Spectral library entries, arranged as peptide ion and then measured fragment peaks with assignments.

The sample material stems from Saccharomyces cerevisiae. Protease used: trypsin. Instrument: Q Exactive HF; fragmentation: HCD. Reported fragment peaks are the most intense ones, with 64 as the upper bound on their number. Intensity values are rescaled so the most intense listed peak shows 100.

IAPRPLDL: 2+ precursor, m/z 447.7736
103.055   3
110.072   7
120.081   100
129.102   13
130.086   6
132.102   10 <y1>
136.076   84
147.113   12
150.058   9
157.134   40 <a2>
166.086   10
171.113   6
173.129   4
175.119   5
183.150   4
185.129   23 <b2>
188.071   7
193.097   12
197.129   4
199.181   25
200.139   6
201.124   5
205.097   5
211.144   4
215.139   12
217.098   7
221.094   19
227.176   19
228.135   14
235.108   10
243.134   8
245.076   8
247.128   5 <y2>
249.124   4
249.160   7
254.161   18
258.144   9
263.104   7
263.142   7
267.134   4
276.155   8
277.119   5
285.157   4
289.154   4
290.166   11
316.166   4
326.171   4 <internal PLD>
334.139   5
334.178   10
344.183   4
355.713   7 <y6++>
358.161   10
389.240   8
457.266   6 <y4>
464.296   4 <internal PRPL>
502.325   4
579.325   24 <internal PRPLD>
597.336   10
613.361   5 <y5>
631.366   6
710.420   67 <y6>
746.393   11
763.446   4 <b7>
781.457   13 <y7>
Confidence in the match: 0.99